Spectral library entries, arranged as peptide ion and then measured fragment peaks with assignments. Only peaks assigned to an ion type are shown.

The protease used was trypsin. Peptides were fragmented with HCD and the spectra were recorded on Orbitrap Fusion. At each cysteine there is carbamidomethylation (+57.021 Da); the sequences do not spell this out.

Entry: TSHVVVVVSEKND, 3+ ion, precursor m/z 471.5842
326.146 34 b3
345.177 14 int SEK
376.182 32 y3
397.219 10 a4
425.214 53 b4
459.220 14 int SEKN
496.288 10 a5
505.225 10 y4
524.282 87 b5
575.231 14 y5-NH3
592.257 51 y5
595.356 9 a6
605.340 12 b6-H2O
623.350 100 b6
691.325 22 y6
722.416 49 b7
Estimated confidence: 0.99

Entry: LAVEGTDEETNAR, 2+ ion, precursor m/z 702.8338
157.133 50 a2
175.119 22 y1
185.128 100 b2
246.156 12 y2
284.197 22 b3
286.139 7 int VEG
300.155 8 int AVE
360.198 9 y3
461.246 19 y4
590.289 22 y5
719.331 32 y6
834.357 29 y7
935.404 20 y8
974.416 10 y9-H2O
992.425 97 y9
1103.455 19 y10-H2O
1121.467 65 y10
1220.535 25 y11
Estimated confidence: 0.99